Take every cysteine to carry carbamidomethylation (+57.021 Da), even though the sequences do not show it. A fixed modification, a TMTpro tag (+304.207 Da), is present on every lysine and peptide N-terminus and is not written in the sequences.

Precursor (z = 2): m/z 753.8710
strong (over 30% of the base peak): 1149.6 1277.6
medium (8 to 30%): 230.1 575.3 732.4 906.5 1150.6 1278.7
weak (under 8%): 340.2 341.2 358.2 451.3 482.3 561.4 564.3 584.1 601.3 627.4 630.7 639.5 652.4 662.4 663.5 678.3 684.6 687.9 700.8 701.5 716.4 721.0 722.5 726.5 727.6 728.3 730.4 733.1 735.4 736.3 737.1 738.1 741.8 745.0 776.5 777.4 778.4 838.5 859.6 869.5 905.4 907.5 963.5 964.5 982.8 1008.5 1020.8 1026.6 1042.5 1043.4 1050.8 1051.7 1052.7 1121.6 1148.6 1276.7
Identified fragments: 230.1: y2 +PN | 358.2: y3 +Q | 601.3: y5 +GW | 730.4: y6 +E | 564.3: b2 +CV | 678.3: b3 +N | 777.4: b4 +V | 906.5: b5 +E | 963.5: b6 +G | 1149.6: b7 +W | 1277.6: b8 +Q | 340.2: y3-H2O | 745.0: precursor-H2O 2+ | 778.4: b4 isotope | 907.5: b5 isotope | 964.5: b6 isotope | 1150.6: b7 isotope | 1278.7: b8 isotope
Peptide call: CVNVEGWQPN
Match confidence: confident
Next best: n/a
PTMs: only the fixed ones
Formula: C59[13C]7H100N16[15N]2O20S
Calculated monoisotopic mass: 1505.7258 Da
Bond coverage: 7 of 9
Species: Homo sapiens
Peptide ends: one end was not made by the enzyme

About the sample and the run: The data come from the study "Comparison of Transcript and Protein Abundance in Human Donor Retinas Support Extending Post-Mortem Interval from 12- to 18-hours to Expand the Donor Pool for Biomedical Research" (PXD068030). Species of origin: Homo sapiens. Sample details: material: retina (macular punch inferior to fovea); mixed in multiplex: post-mortem interval 12 h and 18 h, 7 donors; fraction: high pH fraction 21% acetonitrile. Proteolysis was carried out with trypsin. Spectra from Orbitrap Eclipse, fragmentation method CID. Fragment masses are of low resolution, good to about 0.5 m/z.